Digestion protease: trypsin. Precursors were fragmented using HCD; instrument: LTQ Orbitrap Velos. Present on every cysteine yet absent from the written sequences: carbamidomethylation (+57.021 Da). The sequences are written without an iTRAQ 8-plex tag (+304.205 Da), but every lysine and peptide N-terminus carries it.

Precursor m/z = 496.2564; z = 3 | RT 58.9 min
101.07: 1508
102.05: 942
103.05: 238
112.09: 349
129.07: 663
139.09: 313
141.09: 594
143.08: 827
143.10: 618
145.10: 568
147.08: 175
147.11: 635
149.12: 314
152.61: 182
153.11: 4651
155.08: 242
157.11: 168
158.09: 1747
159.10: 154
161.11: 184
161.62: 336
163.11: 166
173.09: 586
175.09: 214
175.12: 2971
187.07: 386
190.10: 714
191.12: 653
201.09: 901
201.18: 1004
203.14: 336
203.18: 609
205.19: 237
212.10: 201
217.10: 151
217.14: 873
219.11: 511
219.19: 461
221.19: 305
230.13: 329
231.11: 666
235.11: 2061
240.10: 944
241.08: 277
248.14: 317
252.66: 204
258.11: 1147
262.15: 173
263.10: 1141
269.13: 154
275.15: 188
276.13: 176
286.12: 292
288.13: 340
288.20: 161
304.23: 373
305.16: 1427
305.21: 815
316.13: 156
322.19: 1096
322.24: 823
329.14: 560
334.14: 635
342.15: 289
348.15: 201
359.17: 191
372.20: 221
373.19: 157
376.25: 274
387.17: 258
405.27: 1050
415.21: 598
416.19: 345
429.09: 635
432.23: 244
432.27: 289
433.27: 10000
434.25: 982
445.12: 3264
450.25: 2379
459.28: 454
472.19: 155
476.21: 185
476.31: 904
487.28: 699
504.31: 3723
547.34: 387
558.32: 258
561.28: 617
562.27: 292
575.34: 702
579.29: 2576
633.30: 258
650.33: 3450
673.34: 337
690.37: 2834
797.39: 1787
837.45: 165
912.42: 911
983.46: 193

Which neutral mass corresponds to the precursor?
Multiplying (m/z − 1.00728) by 3 gives a neutral mass of 1485.747 Da.

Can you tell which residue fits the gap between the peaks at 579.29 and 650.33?
Gap 71.04: alanine (A), residue mass 71.04.

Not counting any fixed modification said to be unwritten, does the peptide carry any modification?
Nope.

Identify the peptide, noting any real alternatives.
QAADFAEQFR
Certainty: firm

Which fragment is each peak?
* 433.27 = b1
* 504.31 = b2
* 650.33 = y5
* 175.12 = y1
* 690.37 = b4
* 579.29 = y4
* 450.25 = y3
* 235.11 = int DF-CO
* 797.39 = y6
* 158.09 = y1-NH3
* 101.07 = immonium Q
* 305.16 = y2-NH3
* 258.11 = int EQ
* 263.10 = int DF
* 322.19 = y2
* 405.27 = a1
* 240.10 = int EQ-H2O
* 102.05 = immonium E
* 912.42 = y7
* 476.31 = a2
* 201.09 = int AE
* 143.08 = int AA
* 305.21 = cleaved tag
* 575.34 = b3
* 487.28 = b2-NH3
* 191.12 = int FA-CO
* 334.14 = int ADF
* 561.28 = y4-H2O
* 173.09 = int AE-CO
* 329.14 = int AEQ
* 219.11 = int FA
* 187.07 = int AD
* 112.09 = immonium R-NH3
* 673.34 = b4-NH3
* 248.14 = int QF-CO
* 562.27 = y4-NH3
* 558.32 = b3-NH3
* 633.30 = y5-NH3
* 348.15 = int FAE
* 983.46 = y8
* 476.21 = int FAEQ
* 276.13 = int QF
* 157.11 = y1-H2O
* 837.45 = b5

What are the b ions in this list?
b1, b2, b3, b4 and b5.

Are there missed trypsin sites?
No, none.